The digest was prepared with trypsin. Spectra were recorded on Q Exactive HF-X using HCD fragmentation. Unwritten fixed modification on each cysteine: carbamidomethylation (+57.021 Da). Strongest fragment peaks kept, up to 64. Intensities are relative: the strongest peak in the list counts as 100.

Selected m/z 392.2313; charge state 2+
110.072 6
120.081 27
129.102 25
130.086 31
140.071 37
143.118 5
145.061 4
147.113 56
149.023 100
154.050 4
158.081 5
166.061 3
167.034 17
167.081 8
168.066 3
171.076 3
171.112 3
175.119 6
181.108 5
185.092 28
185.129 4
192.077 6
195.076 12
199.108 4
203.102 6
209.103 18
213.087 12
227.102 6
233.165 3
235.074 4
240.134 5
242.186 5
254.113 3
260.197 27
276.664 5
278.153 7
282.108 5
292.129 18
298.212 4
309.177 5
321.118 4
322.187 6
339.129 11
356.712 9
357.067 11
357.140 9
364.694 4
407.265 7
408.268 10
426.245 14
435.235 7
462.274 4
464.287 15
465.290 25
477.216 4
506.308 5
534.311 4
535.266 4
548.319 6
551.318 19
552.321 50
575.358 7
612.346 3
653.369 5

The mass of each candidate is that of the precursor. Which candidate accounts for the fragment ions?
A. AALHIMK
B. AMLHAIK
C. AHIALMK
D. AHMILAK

Answer: C
In terms of matched b and y ions, the counts are 4 for A, 3 for B, 8 for C and 4 for D.

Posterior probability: 0.98
Peak labels:
| m/z | ion |
|---|---|
| 147.113 | y1 |
| 278.153 | y2 |
| 462.274 | y4 |
| 575.358 | y5 |
| 356.712 | y6^2 |
| 209.103 | b2 |
| 322.187 | b3 |
| 506.308 | b5 |
| 129.102 | y1-18 |
| 130.086 | y1-17 |
| 181.108 | a2 |
| 110.072 | immonium H |